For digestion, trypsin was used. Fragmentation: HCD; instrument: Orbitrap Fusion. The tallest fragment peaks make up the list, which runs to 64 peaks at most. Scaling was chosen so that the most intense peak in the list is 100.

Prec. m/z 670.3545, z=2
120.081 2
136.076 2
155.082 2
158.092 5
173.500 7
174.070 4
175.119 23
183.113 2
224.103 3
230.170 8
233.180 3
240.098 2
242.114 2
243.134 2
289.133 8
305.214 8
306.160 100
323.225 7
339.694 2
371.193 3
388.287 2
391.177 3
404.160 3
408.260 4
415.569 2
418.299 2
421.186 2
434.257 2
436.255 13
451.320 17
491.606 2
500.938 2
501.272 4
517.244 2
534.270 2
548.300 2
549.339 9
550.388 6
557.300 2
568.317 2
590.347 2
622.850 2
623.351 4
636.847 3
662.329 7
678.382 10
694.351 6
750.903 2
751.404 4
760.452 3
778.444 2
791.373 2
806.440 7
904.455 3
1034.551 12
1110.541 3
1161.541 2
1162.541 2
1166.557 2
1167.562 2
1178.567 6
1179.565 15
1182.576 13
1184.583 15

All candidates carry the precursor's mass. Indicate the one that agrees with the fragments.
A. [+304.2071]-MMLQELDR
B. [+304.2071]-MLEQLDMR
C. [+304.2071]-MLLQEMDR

B, which is [+304.2071]-MLEQLDMR. Compare the matched b and y ions: 3 for A, 12 for B and 6 for C.

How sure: 99%
Assigned peaks: 158.092 y1-NH3; 175.119 y1; 243.134 LE internal; 289.133 y2-NH3; 305.214 cleaved tag; 306.160 y2; 371.193 LEQ internal; 404.160 y3-NH3; 408.260 a1; 421.186 y3; 436.255 b1; 517.244 y4-NH3; 534.270 y4; 549.339 b2; 662.329 y5; 678.382 b3; 778.444 a4; 791.373 y6; 806.440 b4; 904.455 y7; 1034.551 b6